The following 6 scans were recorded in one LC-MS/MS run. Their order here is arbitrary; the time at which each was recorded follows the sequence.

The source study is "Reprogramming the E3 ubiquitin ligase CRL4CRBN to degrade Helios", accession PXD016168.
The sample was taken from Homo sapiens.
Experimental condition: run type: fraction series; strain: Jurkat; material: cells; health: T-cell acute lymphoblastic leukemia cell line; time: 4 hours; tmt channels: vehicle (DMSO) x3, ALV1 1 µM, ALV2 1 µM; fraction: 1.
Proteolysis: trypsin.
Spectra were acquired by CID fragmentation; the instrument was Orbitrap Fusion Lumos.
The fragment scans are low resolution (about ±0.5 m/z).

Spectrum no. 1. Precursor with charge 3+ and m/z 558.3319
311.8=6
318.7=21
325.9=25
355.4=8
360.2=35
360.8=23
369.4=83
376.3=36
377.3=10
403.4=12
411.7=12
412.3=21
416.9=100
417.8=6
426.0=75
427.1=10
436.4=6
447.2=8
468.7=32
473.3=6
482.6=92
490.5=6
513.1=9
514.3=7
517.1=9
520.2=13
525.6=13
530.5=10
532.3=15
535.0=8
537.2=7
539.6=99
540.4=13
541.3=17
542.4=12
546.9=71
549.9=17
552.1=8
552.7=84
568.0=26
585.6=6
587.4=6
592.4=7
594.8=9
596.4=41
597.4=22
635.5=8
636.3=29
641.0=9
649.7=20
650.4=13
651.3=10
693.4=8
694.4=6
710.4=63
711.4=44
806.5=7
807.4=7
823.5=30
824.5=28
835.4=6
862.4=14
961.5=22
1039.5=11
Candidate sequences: {"(tmt)-SVPHSIINGYK(tmt)": "99%"}
Peak identities:
311.8=6 <none>
318.7=21 <none>
325.9=25 <b4^2>
355.4=8 <none>
360.2=35 <b5-18^2>
360.8=23 <none>
369.4=83 <b5^2>
376.3=36 <y1>
377.3=10 <y1+i>
403.4=12 <none>
411.7=12 <none>
412.3=21 <y5^2>
416.9=100 <b6-18^2>
417.8=6 <none>
426.0=75 <b6^2>
427.1=10 <none>
436.4=6 <none>
447.2=8 <none>
468.7=32 <y6^2>
473.3=6 <b7-18^2>
482.6=92 <b7^2>
490.5=6 <none>
513.1=9 <none>
514.3=7 <none>
517.1=9 <none>
520.2=13 <none>
525.6=13 <none>
530.5=10 <b8-18^2>
532.3=15 <none>
535.0=8 <none>
537.2=7 <none>
539.6=99 <b8^2>
540.4=13 <none>
541.3=17 <none>
542.4=12 <none>
546.9=71 <none>
549.9=17 <none>
552.1=8 <none>
552.7=84 <none>
568.0=26 <b9^2>
585.6=6 <none>
587.4=6 <none>
592.4=7 <none>
594.8=9 <none>
596.4=41 <y3>
597.4=22 <none>
635.5=8 <none>
636.3=29 <none>
641.0=9 <none>
649.7=20 <none>
650.4=13 <b4>
651.3=10 <none>
693.4=8 <y4-17>
694.4=6 <none>
710.4=63 <y4>
711.4=44 <none>
806.5=7 <y5-17>
807.4=7 <none>
823.5=30 <y5>
824.5=28 <none>
835.4=6 <none>
862.4=14 <none>
961.5=22 <none>
1039.5=11 <none>
Eluted at 61.1 min

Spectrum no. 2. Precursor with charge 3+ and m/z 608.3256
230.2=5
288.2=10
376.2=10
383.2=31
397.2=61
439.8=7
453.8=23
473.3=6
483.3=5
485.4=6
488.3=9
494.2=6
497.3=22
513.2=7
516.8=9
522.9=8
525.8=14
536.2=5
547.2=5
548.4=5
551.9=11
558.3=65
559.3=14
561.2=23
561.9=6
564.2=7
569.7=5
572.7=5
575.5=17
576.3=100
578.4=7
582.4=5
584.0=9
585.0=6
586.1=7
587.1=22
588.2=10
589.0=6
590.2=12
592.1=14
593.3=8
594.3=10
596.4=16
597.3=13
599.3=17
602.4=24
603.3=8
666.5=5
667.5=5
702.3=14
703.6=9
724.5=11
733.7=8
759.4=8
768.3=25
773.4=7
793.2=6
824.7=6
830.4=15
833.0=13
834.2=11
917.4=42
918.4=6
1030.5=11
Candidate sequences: {"(tmt)-SQGGPHLSGAVGEEIR": "99%"}
Peak identities:
230.2=5 <none>
288.2=10 <y2>
376.2=10 <none>
383.2=31 <none>
397.2=61 <b6^2>
439.8=7 <none>
453.8=23 <b7^2>
473.3=6 <none>
483.3=5 <none>
485.4=6 <none>
488.3=9 <b8-18^2>
494.2=6 <none>
497.3=22 <b8^2>
513.2=7 <none>
516.8=9 <b9-18^2>
522.9=8 <none>
525.8=14 <b9^2>
536.2=5 <none>
547.2=5 <none>
548.4=5 <none>
551.9=11 <none>
558.3=65 <none>
559.3=14 <none>
561.2=23 <b10^2>
561.9=6 <none>
564.2=7 <none>
569.7=5 <none>
572.7=5 <none>
575.5=17 <none>
576.3=100 <none>
578.4=7 <none>
582.4=5 <none>
584.0=9 <none>
585.0=6 <none>
586.1=7 <none>
587.1=22 <none>
588.2=10 <none>
589.0=6 <none>
590.2=12 <none>
592.1=14 <none>
593.3=8 <none>
594.3=10 <none>
596.4=16 <none>
597.3=13 <none>
599.3=17 <none>
602.4=24 <none>
603.3=8 <none>
666.5=5 <none>
667.5=5 <none>
702.3=14 <y6>
703.6=9 <none>
724.5=11 <none>
733.7=8 <none>
759.4=8 <b14-18^2>
768.3=25 <b14^2>
773.4=7 <y7>
793.2=6 <b6>
824.7=6 <none>
830.4=15 <y8>
833.0=13 <none>
834.2=11 <none>
917.4=42 <y9>
918.4=6 <y9+i>
1030.5=11 <y10>
Eluted at 31.8 min

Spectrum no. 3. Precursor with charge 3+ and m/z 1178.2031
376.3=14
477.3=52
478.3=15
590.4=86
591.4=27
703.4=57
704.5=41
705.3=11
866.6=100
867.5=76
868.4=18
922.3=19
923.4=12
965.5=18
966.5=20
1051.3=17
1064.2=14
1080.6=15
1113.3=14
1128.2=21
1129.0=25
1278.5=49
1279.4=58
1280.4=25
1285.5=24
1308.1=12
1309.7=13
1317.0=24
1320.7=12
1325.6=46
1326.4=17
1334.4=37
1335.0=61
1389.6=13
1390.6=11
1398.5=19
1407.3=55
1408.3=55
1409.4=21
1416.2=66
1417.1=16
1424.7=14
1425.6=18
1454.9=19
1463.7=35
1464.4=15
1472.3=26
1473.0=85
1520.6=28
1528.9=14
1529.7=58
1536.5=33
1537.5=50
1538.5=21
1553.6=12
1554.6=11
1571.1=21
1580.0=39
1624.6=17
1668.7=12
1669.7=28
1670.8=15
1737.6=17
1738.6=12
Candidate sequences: {"RQDEDYDEQVEESLQDEDDNDVYILTK(tmt)": "99%"}
Peak identities:
376.3=14 <y1>
477.3=52 <y2>
478.3=15 <y2+i>
590.4=86 <y3>
591.4=27 <y3+i>
703.4=57 <y4>
704.5=41 <none>
705.3=11 <none>
866.6=100 <y5>
867.5=76 <none>
868.4=18 <none>
922.3=19 <b7>
923.4=12 <b7+i>
965.5=18 <y6>
966.5=20 <none>
1051.3=17 <b8>
1064.2=14 <none>
1080.6=15 <y7>
1113.3=14 <none>
1128.2=21 <y17^2>
1129.0=25 <none>
1278.5=49 <b10>
1279.4=58 <none>
1280.4=25 <none>
1285.5=24 <none>
1308.1=12 <none>
1309.7=13 <y9>
1317.0=24 <none>
1320.7=12 <none>
1325.6=46 <none>
1326.4=17 <none>
1334.4=37 <b22^2>
1335.0=61 <none>
1389.6=13 <none>
1390.6=11 <none>
1398.5=19 <none>
1407.3=55 <none>
1408.3=55 <none>
1409.4=21 <none>
1416.2=66 <none>
1417.1=16 <none>
1424.7=14 <y10>
1425.6=18 <none>
1454.9=19 <none>
1463.7=35 <none>
1464.4=15 <none>
1472.3=26 <b24^2>
1473.0=85 <none>
1520.6=28 <none>
1528.9=14 <b25^2>
1529.7=58 <none>
1536.5=33 <b12>
1537.5=50 <none>
1538.5=21 <none>
1553.6=12 <y11>
1554.6=11 <y11+i>
1571.1=21 <none>
1580.0=39 <none>
1624.6=17 <y25^2>
1668.7=12 <y12>
1669.7=28 <none>
1670.8=15 <none>
1737.6=17 <none>
1738.6=12 <none>
Eluted at 135.4 min

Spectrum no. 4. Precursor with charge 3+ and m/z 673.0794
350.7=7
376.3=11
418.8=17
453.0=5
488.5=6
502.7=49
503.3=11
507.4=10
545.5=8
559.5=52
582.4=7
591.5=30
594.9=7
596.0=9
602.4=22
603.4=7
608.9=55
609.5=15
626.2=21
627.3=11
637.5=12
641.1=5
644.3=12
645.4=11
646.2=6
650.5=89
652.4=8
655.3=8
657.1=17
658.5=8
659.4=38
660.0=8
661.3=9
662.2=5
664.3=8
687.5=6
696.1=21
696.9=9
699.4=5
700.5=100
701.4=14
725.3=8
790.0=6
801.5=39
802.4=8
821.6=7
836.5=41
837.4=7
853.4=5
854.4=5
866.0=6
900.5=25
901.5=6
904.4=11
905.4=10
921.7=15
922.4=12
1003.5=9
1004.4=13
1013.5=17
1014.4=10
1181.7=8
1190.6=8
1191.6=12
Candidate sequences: {"(tmt)-TTGIPHPAIVTPQVK(tmt)": "99%"}
Peak identities:
350.7=7 <none>
376.3=11 <y1>
418.8=17 <b6^2>
453.0=5 <none>
488.5=6 <none>
502.7=49 <b8^2>
503.3=11 <none>
507.4=10 <y7^2>
545.5=8 <none>
559.5=52 <b9^2>
582.4=7 <y9-18^2>
591.5=30 <y9^2>
594.9=7 <none>
596.0=9 <none>
602.4=22 <b4>
603.4=7 <none>
608.9=55 <b10^2>
609.5=15 <none>
626.2=21 <none>
627.3=11 <none>
637.5=12 <none>
641.1=5 <none>
644.3=12 <none>
645.4=11 <none>
646.2=6 <none>
650.5=89 <b11-18^2>
652.4=8 <none>
655.3=8 <none>
657.1=17 <none>
658.5=8 <none>
659.4=38 <b11^2>
660.0=8 <y10^2>
661.3=9 <none>
662.2=5 <none>
664.3=8 <none>
687.5=6 <none>
696.1=21 <none>
696.9=9 <none>
699.4=5 <none>
700.5=100 <y4>
701.4=14 <y4+i>
725.3=8 <none>
790.0=6 <none>
801.5=39 <y5>
802.4=8 <y5+i>
821.6=7 <b14^2>
836.5=41 <b6>
837.4=7 <b6+i>
853.4=5 <none>
854.4=5 <none>
866.0=6 <none>
900.5=25 <y6>
901.5=6 <y6+i>
904.4=11 <none>
905.4=10 <none>
921.7=15 <none>
922.4=12 <none>
1003.5=9 <none>
1004.4=13 <b8>
1013.5=17 <y7>
1014.4=10 <y7+i>
1181.7=8 <y9>
1190.6=8 <none>
1191.6=12 <none>
Eluted at 95.8 min

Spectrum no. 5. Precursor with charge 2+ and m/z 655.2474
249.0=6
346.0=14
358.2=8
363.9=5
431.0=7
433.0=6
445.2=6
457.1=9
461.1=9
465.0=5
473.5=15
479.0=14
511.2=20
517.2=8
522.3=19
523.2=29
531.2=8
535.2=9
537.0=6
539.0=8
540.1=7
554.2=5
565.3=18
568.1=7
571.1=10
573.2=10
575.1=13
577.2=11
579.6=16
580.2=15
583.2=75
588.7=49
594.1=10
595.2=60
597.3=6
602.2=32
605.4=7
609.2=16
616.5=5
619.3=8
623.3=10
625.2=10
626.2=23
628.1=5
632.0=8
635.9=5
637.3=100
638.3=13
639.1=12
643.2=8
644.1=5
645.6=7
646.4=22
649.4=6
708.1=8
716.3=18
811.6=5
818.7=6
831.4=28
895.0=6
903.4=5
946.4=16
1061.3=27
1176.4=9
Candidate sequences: {"(tmt)-QDENDDDDD": "99%"}
Peak identities:
249.0=6 <y2>
346.0=14 <y3-18>
358.2=8 <b1>
363.9=5 <y3>
431.0=7 <none>
433.0=6 <none>
445.2=6 <a2>
457.1=9 <none>
461.1=9 <y4-18>
465.0=5 <none>
473.5=15 <none>
479.0=14 <y4>
511.2=20 <none>
517.2=8 <none>
522.3=19 <none>
523.2=29 <none>
531.2=8 <none>
535.2=9 <none>
537.0=6 <none>
539.0=8 <none>
540.1=7 <none>
554.2=5 <none>
565.3=18 <none>
568.1=7 <none>
571.1=10 <none>
573.2=10 <none>
575.1=13 <none>
577.2=11 <none>
579.6=16 <none>
580.2=15 <none>
583.2=75 <none>
588.7=49 <none>
594.1=10 <y5>
595.2=60 <none>
597.3=6 <none>
602.2=32 <b3>
605.4=7 <none>
609.2=16 <none>
616.5=5 <none>
619.3=8 <none>
623.3=10 <none>
625.2=10 <none>
626.2=23 <none>
628.1=5 <none>
632.0=8 <none>
635.9=5 <none>
637.3=100 <none>
638.3=13 <none>
639.1=12 <none>
643.2=8 <none>
644.1=5 <none>
645.6=7 <none>
646.4=22 <prec-18^2>
649.4=6 <none>
708.1=8 <y6>
716.3=18 <b4>
811.6=5 <none>
818.7=6 <none>
831.4=28 <b5>
895.0=6 <none>
903.4=5 <none>
946.4=16 <b6>
1061.3=27 <b7>
1176.4=9 <b8>
Eluted at 8.2 min

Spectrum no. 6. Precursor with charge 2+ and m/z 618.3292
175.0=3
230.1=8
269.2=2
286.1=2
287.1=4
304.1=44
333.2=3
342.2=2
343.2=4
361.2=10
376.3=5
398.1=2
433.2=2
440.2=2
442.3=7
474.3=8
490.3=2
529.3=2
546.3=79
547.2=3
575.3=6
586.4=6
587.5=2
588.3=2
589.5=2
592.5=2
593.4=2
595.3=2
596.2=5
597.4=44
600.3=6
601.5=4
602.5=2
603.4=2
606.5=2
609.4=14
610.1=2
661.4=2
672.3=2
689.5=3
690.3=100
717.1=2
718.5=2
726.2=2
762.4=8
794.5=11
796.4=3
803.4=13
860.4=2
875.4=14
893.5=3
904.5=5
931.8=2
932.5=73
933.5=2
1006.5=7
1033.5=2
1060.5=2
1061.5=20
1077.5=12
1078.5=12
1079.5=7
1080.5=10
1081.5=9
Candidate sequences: {"(tmt)-MITDLEER": "99%"}
Peak identities:
175.0=3 <y1>
230.1=8 <none>
269.2=2 <none>
286.1=2 <none>
287.1=4 <y2-17>
304.1=44 <y2>
333.2=3 <a1>
342.2=2 <none>
343.2=4 <none>
361.2=10 <b1>
376.3=5 <none>
398.1=2 <none>
433.2=2 <y3>
440.2=2 <none>
442.3=7 <none>
474.3=8 <b2>
490.3=2 <none>
529.3=2 <none>
546.3=79 <y4>
547.2=3 <y4+i>
575.3=6 <b3>
586.4=6 <none>
587.5=2 <none>
588.3=2 <none>
589.5=2 <none>
592.5=2 <none>
593.4=2 <none>
595.3=2 <none>
596.2=5 <none>
597.4=44 <none>
600.3=6 <none>
601.5=4 <none>
602.5=2 <none>
603.4=2 <none>
606.5=2 <none>
609.4=14 <prec-18^2>
610.1=2 <none>
661.4=2 <none>
672.3=2 <b4-18>
689.5=3 <none>
690.3=100 <b4>
717.1=2 <none>
718.5=2 <none>
726.2=2 <none>
762.4=8 <y6>
794.5=11 <none>
796.4=3 <none>
803.4=13 <b5>
860.4=2 <none>
875.4=14 <y7>
893.5=3 <none>
904.5=5 <a6>
931.8=2 <none>
932.5=73 <b6>
933.5=2 <b6+i>
1006.5=7 <none>
1033.5=2 <a7>
1060.5=2 <none>
1061.5=20 <b7>
1077.5=12 <none>
1078.5=12 <none>
1079.5=7 <none>
1080.5=10 <none>
1081.5=9 <none>
Eluted at 61.7 min